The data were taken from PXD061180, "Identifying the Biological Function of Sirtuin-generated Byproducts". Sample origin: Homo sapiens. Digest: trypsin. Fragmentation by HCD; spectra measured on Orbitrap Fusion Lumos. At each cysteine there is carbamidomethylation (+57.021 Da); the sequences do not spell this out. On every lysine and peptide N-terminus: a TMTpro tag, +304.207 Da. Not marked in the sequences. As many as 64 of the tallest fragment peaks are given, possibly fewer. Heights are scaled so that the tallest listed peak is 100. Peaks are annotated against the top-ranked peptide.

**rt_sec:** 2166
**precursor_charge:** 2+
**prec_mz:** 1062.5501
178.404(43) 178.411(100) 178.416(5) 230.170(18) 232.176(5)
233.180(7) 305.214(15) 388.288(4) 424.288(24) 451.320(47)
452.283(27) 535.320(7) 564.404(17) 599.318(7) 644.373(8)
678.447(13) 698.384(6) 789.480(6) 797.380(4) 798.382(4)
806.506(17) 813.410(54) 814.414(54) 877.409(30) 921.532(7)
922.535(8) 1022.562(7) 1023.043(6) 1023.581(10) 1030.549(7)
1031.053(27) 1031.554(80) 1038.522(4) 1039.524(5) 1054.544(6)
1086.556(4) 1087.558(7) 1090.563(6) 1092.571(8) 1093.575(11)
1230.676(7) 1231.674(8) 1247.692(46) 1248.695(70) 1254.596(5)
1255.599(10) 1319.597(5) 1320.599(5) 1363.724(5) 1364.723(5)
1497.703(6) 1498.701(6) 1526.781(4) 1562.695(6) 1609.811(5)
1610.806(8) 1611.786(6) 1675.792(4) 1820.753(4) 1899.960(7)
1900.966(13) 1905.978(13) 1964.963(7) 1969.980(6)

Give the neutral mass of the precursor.
2123.086 Da; that is (m/z − 1.00728) times 2.

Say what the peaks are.
451.320 [y1], 564.404 [y2], 678.447 [y3], 806.506 [y4], 921.532 [y5], 1247.692 [y8], 452.283 [b1], 599.318 [b2], 877.409 [b4], 789.480 [y4-17], 1230.676 [y8-17], 535.320 [b2-64], 698.384 [b3-64], 813.410 [b4-64], 1038.522 [b6-64], 1254.596 [b8-64], 424.288 [a1], 1030.549 [parent-64^2], 305.214 [tag ion], 814.414 [b4-64 13C], 922.535 [y5 13C], 1039.524 [b6-64 13C], 1231.674 [y8-17 13C], 1248.695 [y8 13C]

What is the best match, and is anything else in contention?
FM(+15.99)YDPQTDQNIK (confident, 99%)

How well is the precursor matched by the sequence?
Computed m/z 1062.5500, giving +0.1 ppm error.